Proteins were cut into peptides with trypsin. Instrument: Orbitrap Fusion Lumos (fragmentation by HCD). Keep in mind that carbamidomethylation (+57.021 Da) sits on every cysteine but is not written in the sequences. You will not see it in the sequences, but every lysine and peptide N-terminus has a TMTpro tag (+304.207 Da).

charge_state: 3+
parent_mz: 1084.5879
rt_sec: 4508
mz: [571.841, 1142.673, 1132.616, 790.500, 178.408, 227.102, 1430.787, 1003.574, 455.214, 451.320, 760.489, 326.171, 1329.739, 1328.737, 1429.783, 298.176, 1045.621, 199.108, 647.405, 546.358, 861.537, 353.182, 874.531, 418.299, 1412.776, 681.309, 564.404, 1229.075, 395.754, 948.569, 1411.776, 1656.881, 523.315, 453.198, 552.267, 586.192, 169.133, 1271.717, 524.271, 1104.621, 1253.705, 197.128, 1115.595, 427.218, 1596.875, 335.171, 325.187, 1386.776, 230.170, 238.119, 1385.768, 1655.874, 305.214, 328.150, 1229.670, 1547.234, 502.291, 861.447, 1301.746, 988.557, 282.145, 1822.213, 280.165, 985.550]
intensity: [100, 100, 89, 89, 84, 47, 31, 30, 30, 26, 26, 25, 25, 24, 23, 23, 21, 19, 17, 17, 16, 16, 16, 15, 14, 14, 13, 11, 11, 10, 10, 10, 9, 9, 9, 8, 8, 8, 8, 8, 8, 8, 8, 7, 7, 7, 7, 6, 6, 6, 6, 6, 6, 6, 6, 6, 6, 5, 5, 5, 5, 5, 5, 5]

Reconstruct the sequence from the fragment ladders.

The 3+ precursor at m/z 1084.5879 corresponds to a neutral mass of 3250.742 Da.

y series (read from the C-terminus; start 19.018, water plus a proton):
y1 451.320: +432.302 = K(+304.21)
y2 564.404: +113.084 = L/I
y4 790.500: +226.096 = a gap that may be E + P (this step gives no order)
y5 861.537: +71.037 = A
y6 948.569: +87.032 = S
y7 1045.621: +97.052 = P
y8 1142.673: +97.052 = P
y9 1271.717: +129.044 = E
y 1596.875: +325.158 = a gap (residues unknown)
What is left from the last y ion to MH+: 1654.87 = a gap (residues unknown)

b fragments, read from the N-terminus, starting with one proton (1.007):
b1 418.299: +417.292 = L/I with the terminal +304.21
b2 546.358: +128.059 = Q
b3 647.405: +101.047 = T
b4 760.489: +113.084 = L/I
b5 874.531: +114.042 = N
b6 1003.574: +129.043 = E
b7 1132.616: +129.042 = E
b8 1229.670: +97.054 = P
b9 1328.737: +99.067 = V
b10 1429.783: +101.046 = T
b12 1655.874: +226.091 = a gap that may be E + P (this step gives no order)

What the steps support is LQTLNEEPVT{226.091}{325.158}EPPSA{226.096}LK; they leave the rest open. Mass does not tell L from I, so L stands for either.

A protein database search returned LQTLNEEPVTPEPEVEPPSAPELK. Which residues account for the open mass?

226.091 = PE (calculated 226.095)
325.158 = PEV (calculated 325.164)
226.096 = PE (calculated 226.095)
Its calculated mass is 3250.747 Da, and the precursor gives 3250.742.

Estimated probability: 99%
Fragment assignments: 451.320 (y1), 564.404 (y2), 790.500 (y4), 395.754 (y4^2), 861.537 (y5), 948.569 (y6), 1045.621 (y7), 523.315 (y7^2), 1142.673 (y8), 571.841 (y8^2), 1271.717 (y9), 1596.875 (y12), 418.299 (b1), 546.358 (b2), 647.405 (b3), 760.489 (b4), 874.531 (b5), 1003.574 (b6), 1132.616 (b7), 1229.670 (b8), 1328.737 (b9), 1429.783 (b10), 1655.874 (b12), 1253.705 (y9-H2O), 1115.595 (b7-NH3), 1411.776 (b10-H2O), 1104.621 (a7), 169.133 (internal-PV-CO), 197.128 (internal-PV), 199.108 (internal-TP), 227.102 (internal-EP), 280.165 (internal-PVT-H2O), 282.145 (internal-PPS), 298.176 (internal-PVT), 326.171 (internal-EPV), 328.150 (internal-TPE), 353.182 (internal-PPSA), 427.218 (internal-EPVT), 453.198 (internal-PEPE), 455.214 (internal-EEPV), 524.271 (internal-PVTPE), 552.267 (internal-PEPEV), 681.309 (internal-PEPEVE), 305.214 (cleaved tag), 1329.739 (b9 iso1), 1412.776 (b10-H2O iso1), 1430.787 (b10 iso1), 1656.881 (b12 iso1)